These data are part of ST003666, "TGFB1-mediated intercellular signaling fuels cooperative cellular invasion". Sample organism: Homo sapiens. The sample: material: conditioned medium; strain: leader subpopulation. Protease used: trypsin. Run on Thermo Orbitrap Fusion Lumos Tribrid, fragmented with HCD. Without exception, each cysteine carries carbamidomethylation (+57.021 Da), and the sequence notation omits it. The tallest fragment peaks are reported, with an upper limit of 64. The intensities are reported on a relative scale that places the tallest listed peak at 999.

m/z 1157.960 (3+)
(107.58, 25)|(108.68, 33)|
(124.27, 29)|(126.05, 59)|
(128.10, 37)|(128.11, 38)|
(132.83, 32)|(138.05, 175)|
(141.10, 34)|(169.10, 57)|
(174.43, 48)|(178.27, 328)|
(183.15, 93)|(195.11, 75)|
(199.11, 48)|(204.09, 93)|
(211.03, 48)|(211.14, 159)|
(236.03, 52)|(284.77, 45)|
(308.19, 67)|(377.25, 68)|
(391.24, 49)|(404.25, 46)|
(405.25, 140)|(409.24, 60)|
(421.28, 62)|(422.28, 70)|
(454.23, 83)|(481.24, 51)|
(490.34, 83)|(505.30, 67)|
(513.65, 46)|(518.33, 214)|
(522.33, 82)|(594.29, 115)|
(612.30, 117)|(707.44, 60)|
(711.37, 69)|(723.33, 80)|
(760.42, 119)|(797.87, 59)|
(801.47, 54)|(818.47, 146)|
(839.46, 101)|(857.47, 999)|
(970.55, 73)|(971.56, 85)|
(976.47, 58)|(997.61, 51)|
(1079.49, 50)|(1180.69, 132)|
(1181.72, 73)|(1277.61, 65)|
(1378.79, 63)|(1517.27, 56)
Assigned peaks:
404.25 y4
505.30 y5
760.42 y8
857.47 y9
970.55 y10
1180.69 y12
1378.79 y14
818.47 b8
839.46 y9-H2O
801.47 b8-NH3
405.25 PPPL internal
409.24 PTPL internal
421.28 PPLL internal
454.23 PPSAT internal
518.33 PPPLL internal
522.33 PTPLL internal
971.56 y10 isotope
Peptide: ATQPPPLLPPSATGPDATVGGPAPTPLLPPSATASVK
ID confidence: 0.60
Neutral mass: 3470.858 Da